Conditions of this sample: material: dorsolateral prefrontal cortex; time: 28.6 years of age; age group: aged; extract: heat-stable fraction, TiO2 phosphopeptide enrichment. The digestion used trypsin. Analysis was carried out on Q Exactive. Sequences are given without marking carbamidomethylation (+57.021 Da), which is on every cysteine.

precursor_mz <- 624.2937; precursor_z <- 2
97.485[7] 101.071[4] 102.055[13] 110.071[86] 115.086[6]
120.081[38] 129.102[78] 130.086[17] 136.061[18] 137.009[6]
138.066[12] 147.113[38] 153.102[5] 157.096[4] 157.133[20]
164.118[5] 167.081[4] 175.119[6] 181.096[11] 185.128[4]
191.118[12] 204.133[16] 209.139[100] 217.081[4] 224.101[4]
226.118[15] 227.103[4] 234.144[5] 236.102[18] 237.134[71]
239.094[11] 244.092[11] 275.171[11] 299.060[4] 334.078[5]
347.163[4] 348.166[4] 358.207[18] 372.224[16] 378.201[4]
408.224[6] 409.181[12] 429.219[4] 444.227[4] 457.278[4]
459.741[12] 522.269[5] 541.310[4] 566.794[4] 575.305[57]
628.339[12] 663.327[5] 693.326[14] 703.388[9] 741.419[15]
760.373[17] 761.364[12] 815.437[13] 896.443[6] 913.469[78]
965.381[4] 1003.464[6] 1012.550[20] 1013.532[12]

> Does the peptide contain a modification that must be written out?
Yes, specifically phosphorylation on T9.

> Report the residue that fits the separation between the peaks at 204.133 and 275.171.
The match is alanine (A): gap 71.038, residue mass 71.037.

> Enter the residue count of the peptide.
Number of residues: 12.

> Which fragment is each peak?
147.11 -> y1, 204.13 -> y2, 275.17 -> y3, 237.13 -> b2, 409.18 -> b4, 522.27 -> b5, 693.33 -> b7, 347.16 -> b7++, 129.10 -> y1-H2O, 130.09 -> y1-NH3, 358.21 -> y4-H3PO4, 457.28 -> y5-H3PO4, 628.34 -> y7-H3PO4, 741.42 -> y8-H3PO4, 913.47 -> y10-H3PO4, 1012.55 -> y11-H3PO4, 209.14 -> a2, 575.31 -> p-H3PO4++, 157.10 -> VG internal, 110.07 -> H immonium

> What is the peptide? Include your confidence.
HVGDLGNVT(ph)AGK 99%

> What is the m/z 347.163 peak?
The identity of the m/z 347.163 peak is b7++: the first 7 residues (HVGDLGN), charge 2+.

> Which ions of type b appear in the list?
b2, b4, b5 and b7.